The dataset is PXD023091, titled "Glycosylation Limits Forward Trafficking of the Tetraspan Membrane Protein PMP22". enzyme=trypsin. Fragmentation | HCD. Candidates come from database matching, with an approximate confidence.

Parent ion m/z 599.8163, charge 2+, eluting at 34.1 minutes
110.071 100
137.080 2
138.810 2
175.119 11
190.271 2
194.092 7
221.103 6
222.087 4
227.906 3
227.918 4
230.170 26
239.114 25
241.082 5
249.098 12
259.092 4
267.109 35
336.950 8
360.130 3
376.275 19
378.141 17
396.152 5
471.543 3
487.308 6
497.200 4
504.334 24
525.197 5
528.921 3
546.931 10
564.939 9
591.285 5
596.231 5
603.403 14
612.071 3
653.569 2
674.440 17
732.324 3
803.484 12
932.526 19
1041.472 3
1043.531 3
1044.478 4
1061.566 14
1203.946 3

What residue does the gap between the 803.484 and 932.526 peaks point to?
For a gap of 129.042, the match is glutamate (E), with residue mass 129.043.

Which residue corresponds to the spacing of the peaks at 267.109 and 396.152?
Gap of 129.043 observed, consistent with residue mass 129.043 for glutamate (E).

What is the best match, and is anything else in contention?
HEEEAVQK(+229.16)
Confidence: confident, 99%

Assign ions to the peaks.
mz,ion
376.275,y1
504.334,y2
603.403,y3
674.440,y4
803.484,y5
932.526,y6
1061.566,y7
267.109,b2
396.152,b3
525.197,b4
596.231,b5
487.308,y2-NH3
249.098,b2-H2O
378.141,b3-H2O
239.114,a2
497.200,a4
241.082,int. EE-H2O
259.092,int. EE
110.071,imm(H)
230.170,intact tag

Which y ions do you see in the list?
y1, y2, y3, y4, y5, y6 and y7.

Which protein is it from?
Rab3 GTPase-activating protein non-catalytic subunit (RAB3GAP2, Q9H2M9), residues 356 to 363.

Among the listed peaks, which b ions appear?
b2, b3, b4 and b5.